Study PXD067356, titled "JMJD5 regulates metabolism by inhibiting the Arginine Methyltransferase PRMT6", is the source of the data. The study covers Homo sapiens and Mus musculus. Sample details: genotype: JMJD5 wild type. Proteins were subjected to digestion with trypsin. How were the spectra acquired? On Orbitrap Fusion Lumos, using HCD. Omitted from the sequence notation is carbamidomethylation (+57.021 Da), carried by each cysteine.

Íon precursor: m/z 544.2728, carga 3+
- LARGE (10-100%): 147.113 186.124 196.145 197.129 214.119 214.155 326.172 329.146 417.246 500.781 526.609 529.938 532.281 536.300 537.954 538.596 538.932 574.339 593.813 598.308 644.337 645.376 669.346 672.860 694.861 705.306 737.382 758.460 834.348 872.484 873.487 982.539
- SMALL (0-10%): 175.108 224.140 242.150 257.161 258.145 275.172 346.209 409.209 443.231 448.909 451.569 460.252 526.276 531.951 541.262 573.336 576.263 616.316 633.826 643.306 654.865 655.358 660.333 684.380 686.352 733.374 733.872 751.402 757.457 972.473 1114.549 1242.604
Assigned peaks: 147.113 (y1), 346.209 (y3), 576.263 (y5), 705.306 (y6), 834.348 (y7), 616.316 (y10^2+), 672.860 (y11^2+), 448.909 (y11^3+), 737.382 (y12^2+), 684.380 (b5), 643.306 (b10^2+), 538.596 (precursor-NH3^3+), 538.932 (precursor-NH3^3+ isotope)
Match: [Carbamyl]-NEIRKLEEDDQAK - 0.30; else [Carbamyl]-NEIRKLEEDDAQK - 0.10; else something else - 0.60
Two adjacent residues could be the other way round.
Observed mass: 1629.797 Da